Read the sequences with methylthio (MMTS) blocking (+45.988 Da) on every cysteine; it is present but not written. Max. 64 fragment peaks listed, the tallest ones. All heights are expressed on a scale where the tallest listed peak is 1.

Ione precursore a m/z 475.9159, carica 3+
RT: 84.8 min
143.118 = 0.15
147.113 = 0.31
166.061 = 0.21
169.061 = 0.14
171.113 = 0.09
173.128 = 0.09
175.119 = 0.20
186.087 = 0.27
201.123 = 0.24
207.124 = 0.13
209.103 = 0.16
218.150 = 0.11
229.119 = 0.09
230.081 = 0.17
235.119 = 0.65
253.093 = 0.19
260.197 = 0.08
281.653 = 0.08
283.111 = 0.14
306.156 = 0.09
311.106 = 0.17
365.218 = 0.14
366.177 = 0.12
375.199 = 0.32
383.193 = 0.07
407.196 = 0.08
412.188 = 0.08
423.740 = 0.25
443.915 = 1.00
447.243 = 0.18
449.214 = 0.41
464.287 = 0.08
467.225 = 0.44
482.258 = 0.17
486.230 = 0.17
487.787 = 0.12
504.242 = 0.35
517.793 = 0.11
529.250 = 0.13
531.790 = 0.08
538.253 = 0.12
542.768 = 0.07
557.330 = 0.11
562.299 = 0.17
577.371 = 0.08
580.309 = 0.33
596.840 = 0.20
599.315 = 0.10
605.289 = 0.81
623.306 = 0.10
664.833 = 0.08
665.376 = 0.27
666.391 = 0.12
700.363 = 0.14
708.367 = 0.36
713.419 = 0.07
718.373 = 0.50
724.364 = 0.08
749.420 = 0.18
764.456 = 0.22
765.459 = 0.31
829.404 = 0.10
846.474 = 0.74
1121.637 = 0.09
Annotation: 175.119 is y1 +R, 375.199 is y3 +AE, 504.242 is y4 +E, 605.289 is y5 +T, 718.373 is y6 +L, 253.093 is b2 +HD, 366.177 is b3 +I, 467.225 is b4 +T, 580.309 is b5 +L, 708.367 is b6 +Q, 486.230 is y4-H2O, 700.363 is y6-H2O, 829.404 is y7-NH3, 449.214 is b4-H2O, 562.299 is b5-H2O, 281.653 is b5-H2O++
Possible peptides:
- HDITLQLTEAER | 0.99
PTMs: none
Elemental formula: C60H100N18O22
Calculated mass: 1424.7260 Da
Error: -0.1 ppm
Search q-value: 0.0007
Measured neutral mass: 1424.726 Da
Residues whose order the peaks leave open: H1-D2, A10-E11
Apparently also in the isolation window: PHAFKPGDLVFAK, 3+, precursor 476.27. Ions: 147.113 is y1, 218.150 is y2, 235.119 is b2, 306.156 is b3, 365.218 is y3, 464.287 is y4, 577.371 is y5, 749.420 is y7, 846.474 is y8, 1121.637 is y10

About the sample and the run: The biological material was derived from Mus musculus. Recorded for this sample: strain: TSGFP trophoblast stem cell line; material: trophoblast stem cells; genotype: Tbl1x-3xFlag overexpression; treatment: PD0325901; dose: 3 µM; extract: anti-FLAG co-immunoprecipitation of nuclear extract, on-bead digest; method: Orbitrap Fusion Lumos. Digest: trypsin. Fragmentation method: HCD.